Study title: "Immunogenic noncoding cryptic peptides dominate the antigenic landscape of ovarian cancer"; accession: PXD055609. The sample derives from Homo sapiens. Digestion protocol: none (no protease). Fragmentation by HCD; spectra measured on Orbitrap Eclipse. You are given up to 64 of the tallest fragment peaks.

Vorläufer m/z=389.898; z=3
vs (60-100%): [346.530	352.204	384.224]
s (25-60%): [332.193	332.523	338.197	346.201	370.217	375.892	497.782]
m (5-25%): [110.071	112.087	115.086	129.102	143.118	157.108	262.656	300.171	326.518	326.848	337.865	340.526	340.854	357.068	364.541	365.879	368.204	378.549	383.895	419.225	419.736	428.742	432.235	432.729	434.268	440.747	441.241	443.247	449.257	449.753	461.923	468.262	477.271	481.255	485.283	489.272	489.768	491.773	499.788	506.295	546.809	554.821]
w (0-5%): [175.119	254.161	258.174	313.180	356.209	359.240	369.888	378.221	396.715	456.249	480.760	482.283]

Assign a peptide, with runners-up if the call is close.
RPGGRERARL
Conf.: confident
Close rivals: -

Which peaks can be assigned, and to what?
precursor-NH3+++ 384.224, y9-NH3++ 497.782, y9++ 506.295, b8++ 440.747, y9+++ 337.865, b8-NH3++ 432.235, precursor-H2O+++ 383.895, imm R-NH3 112.087, y8-NH3++ 449.257, b4 368.204, b5++ 262.656, y4++ 258.174, y3 359.240, b2 254.161, b7-NH3++ 396.715